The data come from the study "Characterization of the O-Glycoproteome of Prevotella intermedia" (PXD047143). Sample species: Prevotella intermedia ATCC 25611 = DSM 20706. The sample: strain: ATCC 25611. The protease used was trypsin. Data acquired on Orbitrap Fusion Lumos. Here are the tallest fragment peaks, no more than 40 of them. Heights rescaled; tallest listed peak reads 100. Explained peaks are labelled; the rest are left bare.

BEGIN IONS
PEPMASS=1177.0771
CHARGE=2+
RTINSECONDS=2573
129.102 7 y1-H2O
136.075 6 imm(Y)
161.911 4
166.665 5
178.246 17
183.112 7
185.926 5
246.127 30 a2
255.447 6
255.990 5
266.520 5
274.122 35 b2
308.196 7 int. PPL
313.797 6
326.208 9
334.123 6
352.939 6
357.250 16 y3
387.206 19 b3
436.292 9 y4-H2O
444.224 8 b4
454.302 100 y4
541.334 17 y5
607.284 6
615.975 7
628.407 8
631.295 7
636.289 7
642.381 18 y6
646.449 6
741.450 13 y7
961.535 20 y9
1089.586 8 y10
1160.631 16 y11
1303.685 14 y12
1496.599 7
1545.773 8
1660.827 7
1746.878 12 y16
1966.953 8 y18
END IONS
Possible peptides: {"C[+57.0215]LIGYSNNQE[+14.0157]AQGYVTSPPLK": "fairly high, 90%"}
Mods: carbamidomethylation on C1 and methylation on E10 | Elemental formula: C103H161N27O34S | Monoisotopic mass: 2352.1420 Da | Precursor mass error: -1.0 ppm | Matched intensity: 72% | Residues whose order the peaks leave open: C1-L2, S6-Q9, G13-Y14, P19-K21